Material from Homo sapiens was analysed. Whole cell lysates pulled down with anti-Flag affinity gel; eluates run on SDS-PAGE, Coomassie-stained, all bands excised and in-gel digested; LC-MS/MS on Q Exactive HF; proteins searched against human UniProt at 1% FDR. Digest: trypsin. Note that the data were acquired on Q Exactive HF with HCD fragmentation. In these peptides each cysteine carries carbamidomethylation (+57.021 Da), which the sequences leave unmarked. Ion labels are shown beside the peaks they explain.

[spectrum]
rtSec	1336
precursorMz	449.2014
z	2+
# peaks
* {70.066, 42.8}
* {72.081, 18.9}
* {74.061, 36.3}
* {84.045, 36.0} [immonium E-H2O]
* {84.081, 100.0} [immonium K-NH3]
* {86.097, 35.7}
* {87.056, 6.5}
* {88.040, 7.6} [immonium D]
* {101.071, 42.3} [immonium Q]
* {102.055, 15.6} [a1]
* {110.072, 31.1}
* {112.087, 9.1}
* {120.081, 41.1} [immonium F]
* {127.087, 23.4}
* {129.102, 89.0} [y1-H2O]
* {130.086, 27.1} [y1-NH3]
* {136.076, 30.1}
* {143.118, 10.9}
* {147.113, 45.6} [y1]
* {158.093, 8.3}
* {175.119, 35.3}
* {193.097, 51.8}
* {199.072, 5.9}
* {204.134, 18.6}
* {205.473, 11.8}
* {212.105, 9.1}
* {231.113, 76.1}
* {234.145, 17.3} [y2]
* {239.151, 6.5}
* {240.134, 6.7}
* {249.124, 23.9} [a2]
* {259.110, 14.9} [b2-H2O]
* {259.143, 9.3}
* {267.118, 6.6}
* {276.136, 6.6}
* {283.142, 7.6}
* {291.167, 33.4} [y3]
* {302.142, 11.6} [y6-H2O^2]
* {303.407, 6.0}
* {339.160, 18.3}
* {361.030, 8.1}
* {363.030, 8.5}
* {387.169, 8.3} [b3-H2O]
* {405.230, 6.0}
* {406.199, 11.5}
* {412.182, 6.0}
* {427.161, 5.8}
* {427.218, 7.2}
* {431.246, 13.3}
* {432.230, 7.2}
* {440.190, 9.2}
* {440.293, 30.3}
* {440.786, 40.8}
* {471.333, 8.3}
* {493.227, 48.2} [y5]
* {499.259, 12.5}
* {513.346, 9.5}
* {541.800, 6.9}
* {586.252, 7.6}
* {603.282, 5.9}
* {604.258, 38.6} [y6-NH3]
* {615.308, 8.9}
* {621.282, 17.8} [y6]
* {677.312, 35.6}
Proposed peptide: EFQSDGSK [0.99]
Modified residues: none; Chemical formula: C37H56N10O16; Monoisotopic mass: 896.3876 Da; Mass error: +0.7 ppm; Share of listed intensity explained: 44%; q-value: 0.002; Observed mass: 896.388 Da; Order not fixed by the main ion series: E1-F2, S4-D5